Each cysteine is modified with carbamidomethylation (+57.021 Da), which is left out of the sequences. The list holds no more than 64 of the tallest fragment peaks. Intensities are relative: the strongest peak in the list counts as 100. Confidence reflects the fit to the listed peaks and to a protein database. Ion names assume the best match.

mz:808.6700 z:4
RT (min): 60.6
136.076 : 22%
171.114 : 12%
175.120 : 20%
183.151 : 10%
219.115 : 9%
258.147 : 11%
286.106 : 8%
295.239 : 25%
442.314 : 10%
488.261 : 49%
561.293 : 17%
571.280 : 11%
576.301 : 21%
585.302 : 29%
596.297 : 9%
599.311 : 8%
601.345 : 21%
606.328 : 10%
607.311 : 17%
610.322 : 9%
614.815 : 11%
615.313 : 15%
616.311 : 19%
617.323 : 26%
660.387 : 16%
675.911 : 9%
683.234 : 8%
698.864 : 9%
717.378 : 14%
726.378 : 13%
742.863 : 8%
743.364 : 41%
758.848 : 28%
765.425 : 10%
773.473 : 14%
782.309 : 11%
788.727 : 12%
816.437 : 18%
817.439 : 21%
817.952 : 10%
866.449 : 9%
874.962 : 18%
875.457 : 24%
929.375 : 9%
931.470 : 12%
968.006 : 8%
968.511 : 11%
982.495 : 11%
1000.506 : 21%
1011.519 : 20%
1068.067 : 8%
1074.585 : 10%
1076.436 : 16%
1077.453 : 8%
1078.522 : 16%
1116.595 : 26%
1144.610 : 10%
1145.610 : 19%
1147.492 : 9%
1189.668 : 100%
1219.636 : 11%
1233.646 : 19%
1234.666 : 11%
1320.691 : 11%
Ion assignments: y1 = 175.120, y5 = 488.261, y6 = 601.345, y8 = 816.437, y9 = 931.470, y10 = 1078.522, y12 = 1320.691, y13(2+) = 717.378, y15(2+) = 817.439, y16(2+) = 874.962, y18(2+) = 968.006, y19(2+) = 1011.519, y20(2+) = 1068.067, y21(2+) = 1116.595, b2 = 171.114, b3 = 258.147, b11 = 1000.506, y14-NH3(2+) = 765.425, y16-NH3(2+) = 866.449, b11-H2O = 982.495, internal-PGSTID = 571.280, internal-PLSSVD = 599.311, y16(2+) 13C = 875.457, y18(2+) 13C = 968.511
Plausible peptides:
1. VASPGSTIDTAPLSSVDSLINKFDSQLGGQAR (confidence 99%)
Modifications: none | Mass error: +2.8 ppm | Explained intensity: 37% | From protein: Cingulin (CGN, Q9P2M7) | Location: 163-194

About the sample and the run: The biological source of the sample is Homo sapiens. Enzyme used for proteolysis: trypsin. Peptide fragmentation: HCD.